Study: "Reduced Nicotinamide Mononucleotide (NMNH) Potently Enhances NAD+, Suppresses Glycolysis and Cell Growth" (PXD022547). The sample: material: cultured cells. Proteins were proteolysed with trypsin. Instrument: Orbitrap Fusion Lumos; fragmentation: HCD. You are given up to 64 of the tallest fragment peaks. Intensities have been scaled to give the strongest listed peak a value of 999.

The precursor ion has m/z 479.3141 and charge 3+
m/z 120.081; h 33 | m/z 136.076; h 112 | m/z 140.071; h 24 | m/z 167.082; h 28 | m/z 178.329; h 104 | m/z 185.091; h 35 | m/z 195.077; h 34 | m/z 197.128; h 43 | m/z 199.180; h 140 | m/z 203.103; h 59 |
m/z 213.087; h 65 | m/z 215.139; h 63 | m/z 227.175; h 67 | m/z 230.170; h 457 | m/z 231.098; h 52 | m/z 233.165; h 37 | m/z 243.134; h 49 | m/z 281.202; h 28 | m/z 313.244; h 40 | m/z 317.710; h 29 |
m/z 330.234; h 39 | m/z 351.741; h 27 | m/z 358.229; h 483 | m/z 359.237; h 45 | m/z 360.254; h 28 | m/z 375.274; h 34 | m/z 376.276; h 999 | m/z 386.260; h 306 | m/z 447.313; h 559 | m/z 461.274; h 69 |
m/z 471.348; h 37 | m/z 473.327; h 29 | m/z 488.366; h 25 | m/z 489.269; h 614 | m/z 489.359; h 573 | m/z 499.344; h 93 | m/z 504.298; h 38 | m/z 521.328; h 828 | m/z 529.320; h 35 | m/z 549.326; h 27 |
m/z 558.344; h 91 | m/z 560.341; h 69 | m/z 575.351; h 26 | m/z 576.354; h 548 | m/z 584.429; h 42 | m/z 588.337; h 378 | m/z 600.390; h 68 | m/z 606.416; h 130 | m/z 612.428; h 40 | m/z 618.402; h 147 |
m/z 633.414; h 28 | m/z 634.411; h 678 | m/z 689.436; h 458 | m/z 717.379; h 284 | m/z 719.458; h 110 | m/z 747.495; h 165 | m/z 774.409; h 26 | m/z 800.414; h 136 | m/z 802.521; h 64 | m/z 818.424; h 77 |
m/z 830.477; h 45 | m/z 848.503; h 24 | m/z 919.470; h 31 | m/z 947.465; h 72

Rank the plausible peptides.
YK(tmt)ILLEAK(tmt)
Reliability: secure

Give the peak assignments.
376.276 [y1+], 447.313 [y2+], 576.354 [y3+], 689.436 [y4+], 802.521 [y5+], 521.328 [b2+], 634.411 [b3+], 317.710 [b3++], 747.495 [b4+], 558.344 [y3-H2O+], 504.298 [b2-NH3+], 606.416 [a3+], 199.180 [internal IL-CO], 215.139 [internal LE-CO], 227.175 [internal IL], 243.134 [internal LE], 471.348 [internal K(tmt)I], 584.429 [internal K(tmt)IL], 136.076 [immonium Y], 230.170 [tag ion]

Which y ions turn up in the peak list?
y1, y2, y3, y4 and y5.

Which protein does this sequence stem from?
Kynureninase (KYNU, Q16719), residues 156 to 163.

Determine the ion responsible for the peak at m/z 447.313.
m/z 447.313 corresponds to y2+, i.e. the last 2 residues (AK), charge 1+.